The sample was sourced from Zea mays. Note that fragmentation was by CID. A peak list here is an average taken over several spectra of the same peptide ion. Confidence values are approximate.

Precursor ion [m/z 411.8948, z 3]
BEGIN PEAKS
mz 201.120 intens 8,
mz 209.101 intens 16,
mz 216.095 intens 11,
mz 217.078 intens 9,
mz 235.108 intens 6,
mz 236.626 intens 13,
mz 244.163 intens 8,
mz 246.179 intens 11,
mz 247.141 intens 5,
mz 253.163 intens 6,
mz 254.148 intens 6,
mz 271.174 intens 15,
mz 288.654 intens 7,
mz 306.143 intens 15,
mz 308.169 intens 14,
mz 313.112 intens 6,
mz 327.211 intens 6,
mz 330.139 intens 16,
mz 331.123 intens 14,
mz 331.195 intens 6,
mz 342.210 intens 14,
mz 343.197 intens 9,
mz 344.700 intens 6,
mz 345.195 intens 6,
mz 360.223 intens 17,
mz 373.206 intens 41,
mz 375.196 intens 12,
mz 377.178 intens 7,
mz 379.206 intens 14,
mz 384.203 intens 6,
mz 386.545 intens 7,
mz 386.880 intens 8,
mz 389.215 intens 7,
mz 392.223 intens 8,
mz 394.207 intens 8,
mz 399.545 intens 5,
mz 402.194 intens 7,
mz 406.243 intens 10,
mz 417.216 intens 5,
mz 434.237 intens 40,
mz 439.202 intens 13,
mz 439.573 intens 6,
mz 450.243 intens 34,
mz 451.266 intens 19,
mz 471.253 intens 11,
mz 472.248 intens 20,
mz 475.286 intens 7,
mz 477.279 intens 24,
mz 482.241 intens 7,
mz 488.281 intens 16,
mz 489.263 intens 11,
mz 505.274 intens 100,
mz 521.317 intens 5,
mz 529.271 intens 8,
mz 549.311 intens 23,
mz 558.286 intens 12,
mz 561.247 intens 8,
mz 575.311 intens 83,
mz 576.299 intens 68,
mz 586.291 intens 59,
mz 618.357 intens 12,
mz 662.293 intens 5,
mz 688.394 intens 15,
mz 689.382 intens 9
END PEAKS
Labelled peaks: b2+ 209.10 | y4++ 236.63 | b3+ 308.17 | y3+ 375.20 | b4+ 379.21 | y8-NH3++ 384.20 | b5+ 450.24 | y4+ 472.25 | a6+ 521.32 | y5+ 529.27 | b6+ 549.31 | y6+ 586.29
Proposed peptide: AHVAAVVGGPAER
ID confidence: very strong, 99%
Not ruled out: -
Modified residues: none; Bond coverage: 9 of 12; Residues whose order the peaks leave open: A1-H2, A11-R13